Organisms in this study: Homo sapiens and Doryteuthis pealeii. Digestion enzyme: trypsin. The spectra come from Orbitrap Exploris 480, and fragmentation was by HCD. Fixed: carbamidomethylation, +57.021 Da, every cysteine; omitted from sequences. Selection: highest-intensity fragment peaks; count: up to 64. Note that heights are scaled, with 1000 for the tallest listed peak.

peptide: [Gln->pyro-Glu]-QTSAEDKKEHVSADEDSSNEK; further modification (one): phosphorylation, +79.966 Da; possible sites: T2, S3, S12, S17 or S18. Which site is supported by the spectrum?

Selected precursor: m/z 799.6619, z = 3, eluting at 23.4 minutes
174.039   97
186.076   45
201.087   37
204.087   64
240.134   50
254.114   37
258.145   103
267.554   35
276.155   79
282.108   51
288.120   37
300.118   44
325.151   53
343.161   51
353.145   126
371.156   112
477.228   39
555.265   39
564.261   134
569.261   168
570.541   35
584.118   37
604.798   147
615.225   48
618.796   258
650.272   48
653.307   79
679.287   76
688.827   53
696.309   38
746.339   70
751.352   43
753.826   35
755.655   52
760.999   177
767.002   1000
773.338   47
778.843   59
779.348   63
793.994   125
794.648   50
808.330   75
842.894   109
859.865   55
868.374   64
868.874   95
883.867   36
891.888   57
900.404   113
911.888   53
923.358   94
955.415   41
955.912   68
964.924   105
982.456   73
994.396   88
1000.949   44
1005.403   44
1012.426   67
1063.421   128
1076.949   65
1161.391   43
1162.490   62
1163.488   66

Result: site S12, [Gln->pyro-Glu]-QTSAEDKKEHVS[Phospho]ADEDSSNEK. The observation of y5 at 564.261, y8 at 923.358 and y9 at 994.396 is consistent with S12 and inconsistent with S17. The site that agrees with y5 at 564.261, y8 at 923.358 and y9 at 994.396 is S12 and not S18. The assignment to S12 agrees with b4 at 371.156, b10^2+ at 569.261 and b11^2+ at 618.796, while the assignment to S3 does not.

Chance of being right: 99%
Ions assigned:
- y2, 276.155
- y4, 477.228
- y5, 564.261
- y6, 679.287
- y7, 808.330
- y8, 923.358
- y9, 994.396
- y10, 1161.391
- y15^2+, 891.888
- b3, 300.118
- b4, 371.156
- b6, 615.225
- b10^2+, 569.261
- b11^2+, 618.796
- y2-H2O, 258.145
- y10-H3PO4, 1063.421
- y11-H3PO4, 1162.490
- y12-H3PO4^2+, 650.272
- y14-H3PO4^2+, 778.843
- y15-H3PO4^2+, 842.894
- y16-H3PO4^2+, 900.404
- y17-H3PO4^2+, 964.924
- y17-NH3^2+, 1005.403
- b3-H2O, 282.108
- b4-H2O, 353.145
- b9-H2O, 982.456
- b12-H3PO4^2+, 653.307
- b13-H3PO4^2+, 688.827
- b14-H3PO4^2+, 746.339
- b16-H3PO4^2+, 868.374
- b17-H3PO4^2+, 911.888
- b19-H3PO4^2+, 1012.426
- b20-H3PO4^2+, 1076.949
- a4, 343.161
- precursor-H3PO4^3+, 767.002
- int AE, 201.087
- int SAE, 288.120
- y14-H3PO4^2+ 13C, 779.348
- b16-H3PO4^2+ 13C, 868.874
- y11-H3PO4 13C, 1163.488